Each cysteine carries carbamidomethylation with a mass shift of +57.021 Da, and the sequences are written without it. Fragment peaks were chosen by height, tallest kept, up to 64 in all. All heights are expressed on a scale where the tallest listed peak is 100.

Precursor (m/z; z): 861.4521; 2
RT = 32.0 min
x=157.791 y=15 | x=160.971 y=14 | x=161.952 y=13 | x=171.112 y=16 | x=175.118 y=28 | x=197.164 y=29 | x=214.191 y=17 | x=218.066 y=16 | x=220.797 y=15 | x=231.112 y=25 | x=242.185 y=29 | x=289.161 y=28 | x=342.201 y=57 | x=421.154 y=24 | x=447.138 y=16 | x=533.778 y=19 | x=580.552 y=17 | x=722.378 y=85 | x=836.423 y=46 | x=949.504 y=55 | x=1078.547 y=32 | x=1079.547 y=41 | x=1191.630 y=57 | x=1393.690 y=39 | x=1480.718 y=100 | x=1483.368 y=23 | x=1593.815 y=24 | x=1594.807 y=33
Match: KISSDLELNPSYLSR
Certainty: 99%
Molecular formula: C75H124N20O26
Theoretical neutral mass: 1720.8996 Da
Precursor mass error: -5.8 ppm
Bonds covered: 9 of 14
Peak annotations: y1 (175.118); a2 (214.191); b2 (242.185); y6 (722.378); y7 (836.423); y8 (949.504); y9 (1078.547); y9 isotope (1079.547); y10 (1191.630); y12 (1393.690); y13 (1480.718); y14 (1593.815); y14 isotope (1594.807)

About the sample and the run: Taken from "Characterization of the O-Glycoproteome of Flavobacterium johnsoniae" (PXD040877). Organism(s): Flavobacterium johnsoniae UW101. Conditions of this sample: strain: UW101; material: soluble fraction; extract: SDS-PAGE gel bands, trypsin digest. The protein sample was treated with trypsin for digestion. Instrument used: Orbitrap Fusion Lumos.